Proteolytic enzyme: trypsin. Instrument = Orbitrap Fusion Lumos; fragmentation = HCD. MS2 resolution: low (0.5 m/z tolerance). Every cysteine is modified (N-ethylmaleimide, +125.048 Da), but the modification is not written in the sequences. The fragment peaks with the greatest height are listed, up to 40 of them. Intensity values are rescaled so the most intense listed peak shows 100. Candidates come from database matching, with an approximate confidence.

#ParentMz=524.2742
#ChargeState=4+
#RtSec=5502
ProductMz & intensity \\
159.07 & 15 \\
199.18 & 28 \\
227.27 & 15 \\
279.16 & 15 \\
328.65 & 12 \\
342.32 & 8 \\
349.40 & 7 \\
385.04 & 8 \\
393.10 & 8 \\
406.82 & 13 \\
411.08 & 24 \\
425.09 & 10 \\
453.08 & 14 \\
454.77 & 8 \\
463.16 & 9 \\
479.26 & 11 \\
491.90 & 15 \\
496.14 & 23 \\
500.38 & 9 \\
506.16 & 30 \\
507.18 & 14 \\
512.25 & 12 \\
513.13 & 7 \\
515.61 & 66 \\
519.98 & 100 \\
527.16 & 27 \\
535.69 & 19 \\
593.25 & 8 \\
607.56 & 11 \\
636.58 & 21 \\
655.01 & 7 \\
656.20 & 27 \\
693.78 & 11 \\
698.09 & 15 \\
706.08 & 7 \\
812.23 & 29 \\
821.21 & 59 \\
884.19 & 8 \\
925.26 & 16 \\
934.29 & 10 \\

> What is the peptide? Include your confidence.
- WSIAHLYQAVLNGEEHVK, probability 99%

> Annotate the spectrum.
159.07  imm. W
342.32  y_9+++
349.40  y_6++
406.82  y_7++
463.16  y_8++ or y_12+++
500.38  b_8++
512.25  y_4+
519.98  precursor-H2O++++
535.69  b_9++
636.58  y_17+++
693.78  y_12++
698.09  y_6+
812.23  y_7+
925.26  y_8+

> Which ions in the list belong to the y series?
y4, y6, y7, y8, y9, y12 and y17.

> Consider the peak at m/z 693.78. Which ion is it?
Ion y_12++ is the peak at m/z 693.78: the last 12 residues (YQAVLNGEEHVK), charge 2+.

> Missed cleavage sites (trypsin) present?
Missed sites: 0.

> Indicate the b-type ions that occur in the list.
b8 and b9.